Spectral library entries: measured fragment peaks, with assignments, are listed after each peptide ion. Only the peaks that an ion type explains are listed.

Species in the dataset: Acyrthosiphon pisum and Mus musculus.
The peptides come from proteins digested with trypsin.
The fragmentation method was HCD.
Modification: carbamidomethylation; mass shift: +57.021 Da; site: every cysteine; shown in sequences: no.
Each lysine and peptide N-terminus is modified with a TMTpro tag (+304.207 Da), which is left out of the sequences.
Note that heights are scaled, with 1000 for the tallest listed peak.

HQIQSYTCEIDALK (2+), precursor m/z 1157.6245
110.071   106 = imm. H
305.215   316 = intact tag
414.279   358 = a1
442.274   874 = b1
451.320   920 = y1
542.337   145 = a2
564.404   326 = y2
570.332   1000 = b2
635.441   732 = y3
655.422   181 = a3
683.416   641 = b3
750.468   374 = y4
783.480   74 = a4
811.474   503 = b4
863.552   173 = y5
880.496   106 = b5-H2O
898.506   221 = b5
992.596   76 = y6
1033.577   82 = a6
1043.557   108 = b6-H2O
1061.569   151 = b6
1144.606   57 = b7-H2O
1145.610   62 = b7-H2O iso1
1152.627   106 = y7
1153.629   116 = y7 iso1
1162.618   86 = b7
1163.621   94 = b7 iso1
1253.673   158 = y8
1254.677   178 = y8 iso1
1416.737   73 = y9
1451.692   123 = b9
1503.769   115 = y10
1564.778   68 = b10
1614.811   74 = y11-NH3
1679.803   147 = b11
Certainty: 0.99